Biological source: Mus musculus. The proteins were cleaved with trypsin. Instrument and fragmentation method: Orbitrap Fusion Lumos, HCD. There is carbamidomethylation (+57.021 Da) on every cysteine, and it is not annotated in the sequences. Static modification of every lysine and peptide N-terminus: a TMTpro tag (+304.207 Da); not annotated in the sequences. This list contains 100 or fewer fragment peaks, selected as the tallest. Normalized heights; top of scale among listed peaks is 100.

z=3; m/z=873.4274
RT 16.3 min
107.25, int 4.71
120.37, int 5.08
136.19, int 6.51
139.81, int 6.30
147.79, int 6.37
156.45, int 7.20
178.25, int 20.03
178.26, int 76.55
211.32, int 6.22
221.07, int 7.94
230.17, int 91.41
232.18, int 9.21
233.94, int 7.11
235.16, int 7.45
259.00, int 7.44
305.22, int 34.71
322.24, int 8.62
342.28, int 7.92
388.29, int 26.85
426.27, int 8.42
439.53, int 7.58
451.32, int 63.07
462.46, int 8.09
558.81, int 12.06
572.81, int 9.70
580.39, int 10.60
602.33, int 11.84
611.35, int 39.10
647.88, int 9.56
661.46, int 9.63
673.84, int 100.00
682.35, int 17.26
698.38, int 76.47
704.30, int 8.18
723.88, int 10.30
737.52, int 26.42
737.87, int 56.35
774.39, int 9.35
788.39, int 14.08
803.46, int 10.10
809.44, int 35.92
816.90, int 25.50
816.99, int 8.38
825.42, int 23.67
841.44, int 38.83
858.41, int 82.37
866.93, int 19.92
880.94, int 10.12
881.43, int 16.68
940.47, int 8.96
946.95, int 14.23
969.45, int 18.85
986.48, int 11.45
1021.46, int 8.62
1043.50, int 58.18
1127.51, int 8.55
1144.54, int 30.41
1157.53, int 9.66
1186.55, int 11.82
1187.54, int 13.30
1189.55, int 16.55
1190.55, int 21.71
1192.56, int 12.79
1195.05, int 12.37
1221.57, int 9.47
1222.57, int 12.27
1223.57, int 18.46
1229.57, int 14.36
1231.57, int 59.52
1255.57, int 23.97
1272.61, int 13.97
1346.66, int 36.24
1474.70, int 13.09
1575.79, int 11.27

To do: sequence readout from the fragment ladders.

Precursor m/z = 873.4274, charge = 3+, neutral mass = 2617.260 Da.

The y series goes from the C-terminus, and its starting value is water plus a proton (19.018):
y1 451.32: +432.30 = K(+304.21)
y2 611.35: +160.03 = C(+57.02)
y3 698.38: +87.03 = S
y4 858.41: +160.03 = C(+57.02)
y5 986.48: +128.07 = Q
y6 1043.50: +57.02 = G
y7 1144.54: +101.04 = T
y8 1272.61: +128.07 = Q
Interval from the last y ion to the full peptide (MH+): 1345.66 = an open gap

Start at 1.007 (a proton) and follow the b series from the N-terminus:
b1 737.52: +736.51 = K(+304.21) with the terminal +304.21
b 1346.66: +609.14 = an open gap

That gives K<609.14>QTGQCSCK; these steps do not settle the rest.

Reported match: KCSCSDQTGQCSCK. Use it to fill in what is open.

609.14: C[Carbamidomethyl]SC[Carbamidomethyl]SD, 609.152 by calculation
The peptide's calculated mass is 2617.254 Da.

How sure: 0.99
Peak labels: y(1) at 451.32, y(2) at 611.35, y(3) at 698.38, y(4) at 858.41, y(5) at 986.48, y(6) at 1043.50, y(7) at 1144.54, y(8) at 1272.61, b(1) at 737.52, b(4)++ at 572.81, b(6) at 1346.66, b(6)++ at 673.84, b(7)++ at 737.87, b(8) at 1575.79, b(8)++ at 788.39, b(9)++ at 816.90, b(10)++ at 880.94, y(5)-NH3 at 969.45, y(7)-NH3 at 1127.51, y(8)-NH3 at 1255.57, cleaved tag at 305.22